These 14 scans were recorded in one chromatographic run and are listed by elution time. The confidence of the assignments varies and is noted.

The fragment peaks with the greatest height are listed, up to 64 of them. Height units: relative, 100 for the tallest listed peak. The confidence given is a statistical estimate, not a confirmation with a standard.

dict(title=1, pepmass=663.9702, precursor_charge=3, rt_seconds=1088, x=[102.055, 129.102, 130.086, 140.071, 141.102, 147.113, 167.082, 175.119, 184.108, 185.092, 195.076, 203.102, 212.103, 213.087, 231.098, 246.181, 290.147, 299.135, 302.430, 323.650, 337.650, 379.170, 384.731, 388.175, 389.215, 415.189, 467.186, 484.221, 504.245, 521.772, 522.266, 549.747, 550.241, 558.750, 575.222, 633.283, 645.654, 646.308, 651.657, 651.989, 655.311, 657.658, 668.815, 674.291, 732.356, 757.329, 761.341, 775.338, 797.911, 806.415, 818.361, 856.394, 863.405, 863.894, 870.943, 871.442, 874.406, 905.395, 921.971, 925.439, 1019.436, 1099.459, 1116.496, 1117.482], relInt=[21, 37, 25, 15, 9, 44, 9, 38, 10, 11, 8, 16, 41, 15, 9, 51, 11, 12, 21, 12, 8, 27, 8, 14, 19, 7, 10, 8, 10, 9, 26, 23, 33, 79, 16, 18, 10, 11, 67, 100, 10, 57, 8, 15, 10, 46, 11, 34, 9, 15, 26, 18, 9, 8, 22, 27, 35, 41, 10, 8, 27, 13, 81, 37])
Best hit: KD[Carbamidomethyl]NC[Carbamidomethyl]VTVPNSGQEDVDR (0.40) / K[Carbamidomethyl]DNC[Carbamidomethyl]VTVPNSGQEDVDR (0.25) / [Carbamidomethyl]-KDNC[Carbamidomethyl]VTVPNSGQEDVDR (0.10)
The peaks do not settle the modification site.
Explained peaks for the leading candidate: Imm-E = 102.055; y1 = 175.119; internal-PN-CO = 184.108; internal-PN = 212.103; y2 = 290.147; internal-PNS = 299.135; b5²⁺ = 337.650; b6-H2O²⁺ = 379.170; b6²⁺ = 388.175; y3 = 389.215; b3 = 415.189; y4 = 504.245; y10-H2O²⁺ = 549.747; y10-NH3²⁺ = 550.241; y10²⁺ = 558.750; b4 = 575.222; y5 = 633.283; b5 = 674.291; b6-H2O = 757.329; y6 = 761.341; b6 = 775.338; y7 = 818.361; b7-H2O = 856.394; b7 = 874.406; y8 = 905.395; y9 = 1019.436; y10-NH3 = 1099.459; y10 = 1116.496

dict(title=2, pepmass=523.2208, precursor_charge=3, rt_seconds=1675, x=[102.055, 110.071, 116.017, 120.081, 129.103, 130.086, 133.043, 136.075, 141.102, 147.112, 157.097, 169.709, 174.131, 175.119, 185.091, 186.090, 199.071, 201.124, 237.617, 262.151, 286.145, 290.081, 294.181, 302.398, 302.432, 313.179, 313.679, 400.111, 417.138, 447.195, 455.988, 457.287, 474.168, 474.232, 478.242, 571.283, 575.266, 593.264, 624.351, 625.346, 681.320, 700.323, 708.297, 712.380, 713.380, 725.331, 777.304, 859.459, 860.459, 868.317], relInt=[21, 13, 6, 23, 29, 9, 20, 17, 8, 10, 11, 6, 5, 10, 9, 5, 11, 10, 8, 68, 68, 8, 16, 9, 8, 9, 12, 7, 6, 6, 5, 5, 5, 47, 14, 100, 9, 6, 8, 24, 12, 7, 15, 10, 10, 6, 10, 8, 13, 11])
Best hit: KYWN[Deamidated]DC[Carbamidomethyl]EPPDSR (0.98)
Elemental formula: C67H94N18O24S | Calculated monoisotopic mass: 1566.6409 Da
Explained peaks: Imm-E = 102.055; Imm-C(cam) = 133.043; Imm-Y = 136.075; y1 = 175.119; y4²⁺ = 237.617; y2 = 262.151; y5²⁺ = 286.145; internal-C[Carbamidomethyl]E = 290.081; internal-WN[Deamidated]D = 417.138; y4 = 474.232; b3 = 478.242; y5 = 571.283; b4-H2O = 575.266; b4 = 593.264; y6 = 700.323; b5 = 708.297; b6 = 868.317

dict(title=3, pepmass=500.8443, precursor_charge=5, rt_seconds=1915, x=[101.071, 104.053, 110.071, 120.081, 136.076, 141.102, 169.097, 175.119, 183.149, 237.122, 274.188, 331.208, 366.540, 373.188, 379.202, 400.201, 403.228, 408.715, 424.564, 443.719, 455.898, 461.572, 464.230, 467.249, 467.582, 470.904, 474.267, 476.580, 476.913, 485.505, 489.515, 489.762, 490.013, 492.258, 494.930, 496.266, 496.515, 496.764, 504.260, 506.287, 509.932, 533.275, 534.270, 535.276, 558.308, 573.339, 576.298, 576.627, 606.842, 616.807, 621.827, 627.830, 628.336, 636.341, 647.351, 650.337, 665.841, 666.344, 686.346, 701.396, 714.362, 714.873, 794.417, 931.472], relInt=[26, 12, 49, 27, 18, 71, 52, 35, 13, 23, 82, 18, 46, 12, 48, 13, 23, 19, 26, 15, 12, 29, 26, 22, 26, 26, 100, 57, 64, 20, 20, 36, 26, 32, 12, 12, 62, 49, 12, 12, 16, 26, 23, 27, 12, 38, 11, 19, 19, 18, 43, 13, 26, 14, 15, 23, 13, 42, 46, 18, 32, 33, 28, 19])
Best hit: unknown

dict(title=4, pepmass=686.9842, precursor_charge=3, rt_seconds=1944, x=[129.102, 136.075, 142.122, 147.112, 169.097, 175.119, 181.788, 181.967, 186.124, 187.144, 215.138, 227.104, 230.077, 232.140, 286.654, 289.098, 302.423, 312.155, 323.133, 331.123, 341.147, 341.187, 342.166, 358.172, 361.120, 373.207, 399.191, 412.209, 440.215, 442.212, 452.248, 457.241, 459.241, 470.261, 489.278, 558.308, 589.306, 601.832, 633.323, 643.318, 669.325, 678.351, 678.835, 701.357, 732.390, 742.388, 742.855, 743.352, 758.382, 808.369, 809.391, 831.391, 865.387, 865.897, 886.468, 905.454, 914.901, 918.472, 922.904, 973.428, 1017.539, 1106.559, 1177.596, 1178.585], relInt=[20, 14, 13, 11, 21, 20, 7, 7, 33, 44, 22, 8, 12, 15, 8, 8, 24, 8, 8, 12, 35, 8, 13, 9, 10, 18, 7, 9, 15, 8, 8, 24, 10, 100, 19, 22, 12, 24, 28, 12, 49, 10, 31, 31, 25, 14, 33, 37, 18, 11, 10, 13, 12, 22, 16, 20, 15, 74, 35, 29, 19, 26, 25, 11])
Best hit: ITDNMFC[Carbamidomethyl]AGYK[Carbamidomethyl]PDEGKR (0.65) / ITDNMFC[Carbamidomethyl]AGYKPD[Carbamidomethyl]EGKR (0.05)
The peaks do not settle the modification site.
Explained peaks for the leading candidate: Imm-Y = 136.075; y1 = 175.119; a2 = 187.144; b2 = 215.138; internal-C[Carbamidomethyl]AG = 289.098; b3-H2O = 312.155; internal-TDN = 331.123; y4 = 489.278; y10²⁺ = 589.306; y6 = 701.357; y12²⁺ = 742.855; y12²⁺ M+1 = 743.352; y13²⁺ = 808.369; y14²⁺ = 865.387; y7 = 886.468; y15²⁺ = 922.904; y16²⁺ = 973.428; y9 = 1106.559; y10 = 1177.596

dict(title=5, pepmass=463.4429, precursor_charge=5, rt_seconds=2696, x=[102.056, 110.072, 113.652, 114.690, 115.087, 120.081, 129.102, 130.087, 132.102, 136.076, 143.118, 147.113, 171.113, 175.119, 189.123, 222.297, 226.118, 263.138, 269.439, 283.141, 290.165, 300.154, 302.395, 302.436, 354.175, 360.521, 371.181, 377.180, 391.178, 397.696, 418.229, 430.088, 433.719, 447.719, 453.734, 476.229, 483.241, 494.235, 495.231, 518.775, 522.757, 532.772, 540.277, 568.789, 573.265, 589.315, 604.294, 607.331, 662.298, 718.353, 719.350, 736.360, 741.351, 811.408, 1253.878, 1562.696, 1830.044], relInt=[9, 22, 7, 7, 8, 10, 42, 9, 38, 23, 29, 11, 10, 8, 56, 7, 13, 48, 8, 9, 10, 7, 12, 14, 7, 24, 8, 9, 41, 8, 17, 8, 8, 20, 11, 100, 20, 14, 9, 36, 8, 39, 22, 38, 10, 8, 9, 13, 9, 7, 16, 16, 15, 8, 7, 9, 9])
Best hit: KAEEEH[Carbamidomethyl]LGILGPQLHADVGDK (0.45) / K[Carbamidomethyl]AEEEHLGILGPQLHADVGDK (0.10) / KAEEE[Carbamidomethyl]HLGILGPQLHADVGDK (0.05) / KAEE[Carbamidomethyl]EHLGILGPQLHADVGDK (0.05)
The peaks do not settle the modification site.
Explained peaks for the leading candidate: Imm-E = 102.056; Imm-H = 110.072; y1-H2O = 129.102; y1-NH3 = 130.087; internal-LG-CO = 143.118; y1 = 147.113; internal-LG = 171.113; internal-PQ = 226.118; internal-GPQ = 283.141; y10³⁺ = 360.521; y7²⁺ = 371.181; b6²⁺ = 391.178; y4 = 418.229; b7²⁺ = 447.719; b8²⁺ = 476.229; y9-NH3²⁺ = 483.241; internal-EH[Carbamidomethyl]LG = 494.235; b9²⁺ = 532.772; y10²⁺ = 540.277; y11²⁺ = 568.789; b10²⁺ = 589.315; y6 = 604.294; y7 = 741.351

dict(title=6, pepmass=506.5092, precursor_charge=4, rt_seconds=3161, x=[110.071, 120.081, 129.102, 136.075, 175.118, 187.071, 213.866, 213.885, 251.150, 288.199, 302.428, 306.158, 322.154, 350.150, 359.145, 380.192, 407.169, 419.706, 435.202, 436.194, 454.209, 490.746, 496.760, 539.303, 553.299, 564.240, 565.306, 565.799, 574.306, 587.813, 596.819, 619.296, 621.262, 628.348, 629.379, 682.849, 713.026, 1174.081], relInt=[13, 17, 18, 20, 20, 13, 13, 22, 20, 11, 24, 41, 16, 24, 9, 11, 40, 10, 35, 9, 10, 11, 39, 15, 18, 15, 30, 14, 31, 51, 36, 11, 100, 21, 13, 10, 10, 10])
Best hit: LHELQEK[Glutaryl]LSPLGEEMR (0.75)
Explained peaks: Imm-H = 110.071; y1 = 175.118; internal-GE = 187.071; b2 = 251.150; y2 = 306.158; b3 = 380.192; y3 = 435.202; b7²⁺ = 496.760; b8²⁺ = 553.299; y4 = 564.240; b9-H2O²⁺ = 587.813; b9²⁺ = 596.819; y5 = 621.262

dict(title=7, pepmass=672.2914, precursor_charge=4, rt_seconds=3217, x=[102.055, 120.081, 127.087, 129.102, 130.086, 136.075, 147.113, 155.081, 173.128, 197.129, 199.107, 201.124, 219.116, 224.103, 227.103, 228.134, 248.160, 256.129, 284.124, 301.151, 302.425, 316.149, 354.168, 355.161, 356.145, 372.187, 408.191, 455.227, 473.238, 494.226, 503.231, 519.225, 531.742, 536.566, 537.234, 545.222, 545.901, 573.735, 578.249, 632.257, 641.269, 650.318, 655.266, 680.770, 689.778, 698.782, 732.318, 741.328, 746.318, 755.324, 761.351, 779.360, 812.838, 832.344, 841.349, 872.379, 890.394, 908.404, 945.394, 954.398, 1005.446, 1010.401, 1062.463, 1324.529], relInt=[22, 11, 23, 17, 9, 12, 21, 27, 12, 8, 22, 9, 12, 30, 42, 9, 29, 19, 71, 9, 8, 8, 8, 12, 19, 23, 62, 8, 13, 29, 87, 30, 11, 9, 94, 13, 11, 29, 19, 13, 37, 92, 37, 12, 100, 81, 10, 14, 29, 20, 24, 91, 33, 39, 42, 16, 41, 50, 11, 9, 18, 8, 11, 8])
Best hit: DK[Carbamidomethyl]ATFGC[Carbamidomethyl]HDGYSLDGPEEIEC[Carbamidomethyl]TK (0.50) / [Carbamidomethyl]-DKATFGC[Carbamidomethyl]HDGYSLDGPEEIEC[Carbamidomethyl]TK (0.20)
The peaks do not settle the modification site.
Explained peaks for the leading candidate: Imm-E = 102.055; Imm-F = 120.081; internal-GP-CO = 127.087; y1-H2O = 129.102; y1-NH3 = 130.086; Imm-Y = 136.075; y1 = 147.113; internal-GP = 155.081; internal-SL-CO = 173.128; internal-PE-CO = 199.107; internal-SL = 201.124; internal-PE = 227.103; y2 = 248.160; b2-NH3 = 284.124; b2 = 301.151; internal-SLD = 316.149; b3-NH3 = 355.161; internal-PEE = 356.145; b3 = 372.187; y3 = 408.191; b4-H2O = 455.227; b4 = 473.238; y8-H2O²⁺ = 494.226; y8²⁺ = 503.231; y4-H2O = 519.225; y9²⁺ = 531.742; y4 = 537.234; b9²⁺ = 545.222; b10²⁺ = 573.735; y5 = 650.318; b11²⁺ = 655.266; b12-H2O²⁺ = 689.778; b12²⁺ = 698.782; b13-H2O²⁺ = 746.318; b13²⁺ = 755.324; y6-H2O = 761.351; y6 = 779.360; b14²⁺ = 812.838; b15-H2O²⁺ = 832.344; b15²⁺ = 841.349; y7-H2O = 890.394; y7 = 908.404; b17-H2O²⁺ = 945.394; b17²⁺ = 954.398; y8 = 1005.446; b18-NH3²⁺ = 1010.401

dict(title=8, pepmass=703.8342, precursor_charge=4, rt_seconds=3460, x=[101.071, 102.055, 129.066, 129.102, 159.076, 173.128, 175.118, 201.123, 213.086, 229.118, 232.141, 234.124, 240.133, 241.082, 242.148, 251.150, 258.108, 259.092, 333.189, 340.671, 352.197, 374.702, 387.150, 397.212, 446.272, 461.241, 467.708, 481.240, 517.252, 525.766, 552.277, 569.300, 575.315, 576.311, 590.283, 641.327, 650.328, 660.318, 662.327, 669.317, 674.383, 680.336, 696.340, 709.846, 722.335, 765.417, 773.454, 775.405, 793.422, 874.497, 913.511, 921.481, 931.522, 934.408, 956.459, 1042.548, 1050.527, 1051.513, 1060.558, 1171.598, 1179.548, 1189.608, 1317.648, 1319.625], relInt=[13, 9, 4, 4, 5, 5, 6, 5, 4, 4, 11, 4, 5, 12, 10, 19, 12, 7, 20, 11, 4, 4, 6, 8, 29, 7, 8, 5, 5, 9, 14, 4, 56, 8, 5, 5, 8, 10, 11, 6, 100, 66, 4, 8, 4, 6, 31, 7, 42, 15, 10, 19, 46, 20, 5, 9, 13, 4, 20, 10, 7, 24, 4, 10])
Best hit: EGVQK[Carbamidomethyl]EDIPPADLSDQVPDTESETR (0.25)
Explained peaks: Imm-Q = 101.071; a1 = 102.055; a2 = 159.076; y1 = 175.118; y8²⁺ = 467.708; y9²⁺ = 517.252; b12-NH3²⁺ = 660.318; y6 = 722.335; y8 = 934.408; b8 = 956.459; b24²⁺ = 1319.625

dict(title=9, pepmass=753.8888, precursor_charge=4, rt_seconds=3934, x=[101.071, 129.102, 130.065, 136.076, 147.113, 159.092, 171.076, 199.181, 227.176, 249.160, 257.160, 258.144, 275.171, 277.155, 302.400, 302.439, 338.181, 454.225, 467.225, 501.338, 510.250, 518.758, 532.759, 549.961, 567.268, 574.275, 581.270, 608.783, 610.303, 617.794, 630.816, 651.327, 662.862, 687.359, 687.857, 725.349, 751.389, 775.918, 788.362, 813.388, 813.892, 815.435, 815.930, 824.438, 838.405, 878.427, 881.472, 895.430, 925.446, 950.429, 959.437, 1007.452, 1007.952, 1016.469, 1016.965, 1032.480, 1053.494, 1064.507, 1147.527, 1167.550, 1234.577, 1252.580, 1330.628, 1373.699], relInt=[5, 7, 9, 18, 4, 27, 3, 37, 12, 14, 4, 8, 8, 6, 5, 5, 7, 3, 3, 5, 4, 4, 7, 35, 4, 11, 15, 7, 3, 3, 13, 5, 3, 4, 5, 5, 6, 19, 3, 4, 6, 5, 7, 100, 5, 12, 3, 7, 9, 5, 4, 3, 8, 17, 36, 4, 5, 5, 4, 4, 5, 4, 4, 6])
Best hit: YLDKTEQWSTLPPETK[Carbamidomethyl]DHAVDLIQK (0.20) / YLDKTEQWSTLPPETKDH[Carbamidomethyl]AVDLIQK (0.15)
The peaks do not settle the modification site.
Explained peaks for the leading candidate: Imm-Q = 101.071; y1-H2O = 129.102; Imm-Y = 136.076; y1 = 147.113; Imm-W = 159.092; internal-LI-CO = 199.181; internal-LI = 227.176; a2 = 249.160; y2-H2O = 257.160; y2-NH3 = 258.144; y2 = 275.171; b2 = 277.155; y4 = 501.338; b8²⁺ = 532.759; y14³⁺ = 549.961; b9-H2O²⁺ = 567.268; b10-H2O²⁺ = 617.794; y11²⁺ = 662.862; internal-PPETK[Carbamidomethyl]D = 725.349; y13²⁺ = 775.918; y14-H2O²⁺ = 815.435; y14-NH3²⁺ = 815.930; y14²⁺ = 824.438; b7 = 878.427; b15²⁺ = 895.430; b8 = 1064.507; b10-H2O = 1234.577; b10 = 1252.580

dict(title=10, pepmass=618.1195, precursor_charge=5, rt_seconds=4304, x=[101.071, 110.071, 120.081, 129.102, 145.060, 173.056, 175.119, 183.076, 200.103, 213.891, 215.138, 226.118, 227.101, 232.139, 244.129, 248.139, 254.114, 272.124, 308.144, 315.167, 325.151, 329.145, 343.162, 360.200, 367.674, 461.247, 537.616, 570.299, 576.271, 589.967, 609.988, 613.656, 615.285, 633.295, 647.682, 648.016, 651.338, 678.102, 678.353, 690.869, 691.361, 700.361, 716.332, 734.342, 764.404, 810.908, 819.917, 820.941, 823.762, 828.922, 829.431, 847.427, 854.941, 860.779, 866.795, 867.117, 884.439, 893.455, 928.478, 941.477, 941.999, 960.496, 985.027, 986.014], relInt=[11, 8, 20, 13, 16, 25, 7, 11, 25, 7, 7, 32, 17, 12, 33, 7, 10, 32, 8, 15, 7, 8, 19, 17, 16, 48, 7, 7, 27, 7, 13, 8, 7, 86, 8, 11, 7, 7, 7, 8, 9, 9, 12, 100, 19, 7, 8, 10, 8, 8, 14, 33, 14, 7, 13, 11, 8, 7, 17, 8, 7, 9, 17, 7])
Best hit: NGVAQEPVHLDSPAIK[Carboxymethyl]HQFLLTGDTQGR (0.25)
Explained peaks: Imm-Q = 101.071; Imm-H = 110.071; Imm-F = 120.081; internal-GD-CO = 145.060; internal-GD = 173.056; y1 = 175.119; internal-AQ = 200.103; internal-LT = 215.138; internal-EP = 227.101; y2 = 232.139; b3-NH3 = 254.114; y6-H2O²⁺ = 308.144; b4-NH3 = 325.151; internal-AQE = 329.145; y3 = 360.200; y7²⁺ = 367.674; y4 = 461.247; y5 = 576.271; y6-H2O = 615.285; y6 = 633.295; y7-H2O = 716.332; y7 = 734.342; y8 = 847.427

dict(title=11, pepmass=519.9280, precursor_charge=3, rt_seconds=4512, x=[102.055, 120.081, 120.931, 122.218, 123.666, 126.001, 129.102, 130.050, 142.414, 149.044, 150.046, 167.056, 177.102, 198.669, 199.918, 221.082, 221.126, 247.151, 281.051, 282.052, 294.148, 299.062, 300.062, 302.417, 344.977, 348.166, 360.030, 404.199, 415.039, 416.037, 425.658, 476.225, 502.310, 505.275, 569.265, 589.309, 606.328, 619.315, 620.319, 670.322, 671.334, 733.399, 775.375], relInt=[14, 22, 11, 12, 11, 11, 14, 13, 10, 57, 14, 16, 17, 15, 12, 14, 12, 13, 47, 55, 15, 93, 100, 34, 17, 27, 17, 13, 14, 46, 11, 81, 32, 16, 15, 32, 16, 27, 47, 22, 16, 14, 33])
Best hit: LN[Ammonia-loss]HQLEGLTFQM[Oxidation]K (0.70)
Explained peaks: Imm-E = 102.055; Imm-F = 120.081; y1-H2O = 129.102; y2 = 294.148; b3 = 348.166; y3-H2O = 404.199; b4 = 476.225; y4-CH4SO = 505.275; b5 = 589.309; y5-CH4SO = 606.328; y5 = 670.322; b7 = 775.375

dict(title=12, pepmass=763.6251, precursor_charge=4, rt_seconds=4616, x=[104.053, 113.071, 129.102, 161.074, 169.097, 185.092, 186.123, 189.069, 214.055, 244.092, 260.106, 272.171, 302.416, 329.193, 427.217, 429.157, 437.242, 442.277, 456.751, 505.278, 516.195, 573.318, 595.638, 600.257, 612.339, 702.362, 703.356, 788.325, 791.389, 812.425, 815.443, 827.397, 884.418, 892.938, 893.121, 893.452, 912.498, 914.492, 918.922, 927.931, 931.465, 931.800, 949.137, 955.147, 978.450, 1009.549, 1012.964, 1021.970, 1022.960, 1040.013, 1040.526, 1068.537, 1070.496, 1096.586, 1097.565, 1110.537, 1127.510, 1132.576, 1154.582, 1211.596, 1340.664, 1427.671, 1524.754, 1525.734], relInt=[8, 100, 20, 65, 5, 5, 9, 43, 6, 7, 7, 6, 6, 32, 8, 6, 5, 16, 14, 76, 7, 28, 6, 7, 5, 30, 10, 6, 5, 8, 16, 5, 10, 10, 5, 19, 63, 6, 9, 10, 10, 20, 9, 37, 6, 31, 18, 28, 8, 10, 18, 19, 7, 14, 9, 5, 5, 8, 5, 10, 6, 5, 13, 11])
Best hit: GMADQDGLKPTIDK[Carbamidomethyl]PSEDSPPLEMLGPR (0.50) / GMADQDGLK[Carbamidomethyl]PTIDKPSEDSPPLEMLGPR (0.10)
The peaks do not settle the modification site.
Explained peaks for the leading candidate: Imm-M = 104.053; a2 = 161.074; internal-PS = 185.092; b2 = 189.069; internal-DQ = 244.092; b3 = 260.106; y2 = 272.171; y3 = 329.193; internal-PTID = 427.217; internal-PPLE = 437.242; y4 = 442.277; y8²⁺ = 456.751; y9²⁺ = 505.278; internal-PSEDS = 516.195; y5 = 573.318; internal-PTIDK[Carbamidomethyl] = 612.339; y6 = 702.362; b8 = 788.325; y7 = 815.443; y24³⁺ = 893.121; y8 = 912.498; y25³⁺ = 931.465; y25³⁺ M+1 = 931.800; y26³⁺ = 955.147; b18²⁺ = 978.450; y9 = 1009.549; b19-H2O²⁺ = 1012.964; b19²⁺ = 1021.970; y19²⁺ = 1068.537; b20²⁺ = 1070.496; y10 = 1096.586; y20²⁺ = 1132.576; y13 = 1427.671

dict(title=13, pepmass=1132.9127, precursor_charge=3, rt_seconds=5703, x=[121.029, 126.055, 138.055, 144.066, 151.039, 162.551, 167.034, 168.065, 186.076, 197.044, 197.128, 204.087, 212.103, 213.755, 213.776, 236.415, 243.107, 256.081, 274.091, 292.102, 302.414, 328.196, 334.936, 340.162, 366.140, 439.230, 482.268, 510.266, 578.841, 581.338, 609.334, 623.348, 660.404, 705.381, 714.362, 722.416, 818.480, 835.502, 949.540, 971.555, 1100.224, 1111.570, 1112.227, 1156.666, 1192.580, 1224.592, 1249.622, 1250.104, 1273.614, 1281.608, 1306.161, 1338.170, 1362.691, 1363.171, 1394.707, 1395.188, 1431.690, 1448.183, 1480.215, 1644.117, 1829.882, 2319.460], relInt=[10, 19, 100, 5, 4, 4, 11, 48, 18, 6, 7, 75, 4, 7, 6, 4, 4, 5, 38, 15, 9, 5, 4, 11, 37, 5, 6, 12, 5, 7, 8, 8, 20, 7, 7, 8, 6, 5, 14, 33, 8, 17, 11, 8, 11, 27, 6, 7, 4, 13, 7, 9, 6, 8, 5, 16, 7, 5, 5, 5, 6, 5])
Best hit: VPNQGIIINPM[Oxidation]LSDETNIC[Carbamidomethyl]N[Deamidated]GKPVDGLTTLR (0.80) / VPNQGIIINPM[Oxidation]LSDETN[Deamidated]IC[Carbamidomethyl]NGKPVDGLTTLR (0.10)
The peaks do not settle the modification site.
Explained peaks for the leading candidate: b2 = 197.128; internal-PNQ = 340.162; b4 = 439.230; internal-PNQGI = 510.266; y11²⁺ = 578.841; a6 = 581.338; b6 = 609.334; internal-PNQGII = 623.348; y6 = 660.404; b7-NH3 = 705.381; b7 = 722.416; b8-NH3 = 818.480; b8 = 835.502; b9 = 949.540; y9 = 971.555; prec-CH4SO³⁺ = 1111.570; y11 = 1156.666; y22²⁺ = 1224.592; y23²⁺ = 1281.608; y24-CH4SO²⁺ = 1306.161; y24²⁺ = 1338.170; y25-CH4SO²⁺ = 1362.691; y25²⁺ = 1394.707

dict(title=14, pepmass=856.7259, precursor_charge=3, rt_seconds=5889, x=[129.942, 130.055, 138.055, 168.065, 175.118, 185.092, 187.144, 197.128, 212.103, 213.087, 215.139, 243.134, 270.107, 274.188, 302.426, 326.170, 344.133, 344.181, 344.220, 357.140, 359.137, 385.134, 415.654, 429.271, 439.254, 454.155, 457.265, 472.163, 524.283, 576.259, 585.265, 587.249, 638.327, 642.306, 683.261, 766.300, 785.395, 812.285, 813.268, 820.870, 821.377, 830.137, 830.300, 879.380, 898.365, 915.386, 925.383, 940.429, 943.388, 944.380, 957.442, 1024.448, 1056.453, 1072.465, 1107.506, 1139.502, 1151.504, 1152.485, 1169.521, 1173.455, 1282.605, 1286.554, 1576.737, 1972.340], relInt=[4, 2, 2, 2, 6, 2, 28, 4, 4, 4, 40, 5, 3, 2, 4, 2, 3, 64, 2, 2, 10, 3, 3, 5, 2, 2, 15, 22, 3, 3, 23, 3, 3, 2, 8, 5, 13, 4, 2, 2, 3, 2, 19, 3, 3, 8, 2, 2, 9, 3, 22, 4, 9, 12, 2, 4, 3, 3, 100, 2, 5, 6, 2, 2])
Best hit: TLEIPGN[Deamidated]SDPNM[Oxidation]IPDGDFNSYVR (0.75) / TLEIPGNSDPN[Deamidated]M[Oxidation]IPDGDFNSYVR (0.15)
The peaks do not settle the modification site.
Explained peaks for the leading candidate: y1 = 175.118; internal-DP-CO = 185.092; a2 = 187.144; b2-H2O = 197.128; internal-PN = 212.103; internal-DP = 213.087; b2 = 215.139; internal-LE = 243.134; internal-PGN[Deamidated] = 270.107; y2 = 274.188; b3-H2O = 326.170; b3 = 344.181; internal-PGN[Deamidated]S = 357.140; internal-PNM[Oxidation] = 359.137; internal-PDGD = 385.134; a4 = 429.271; b4-H2O = 439.254; b4 = 457.265; y4 = 524.283; y10-H2O²⁺ = 576.259; y10²⁺ = 585.265; y5 = 638.327; y6 = 785.395; y14²⁺ = 820.870; y14²⁺ M+1 = 821.377; y8 = 957.442; y19-CH4SO²⁺ = 1024.448; y19²⁺ = 1056.453; y9 = 1072.465; y10-H2O = 1151.504; y10-NH3 = 1152.485; y10 = 1169.521; y11 = 1282.605; b12 = 1286.554; y14-CH4SO = 1576.737

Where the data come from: The sample analysed here came from Homo sapiens. Sample conditions: material: synovial fluid; clinical group: knee osteoarthritis. Digestion enzyme: trypsin. The peptide ions were fragmented by HCD; the mass spectrometer was Q Exactive HF-X.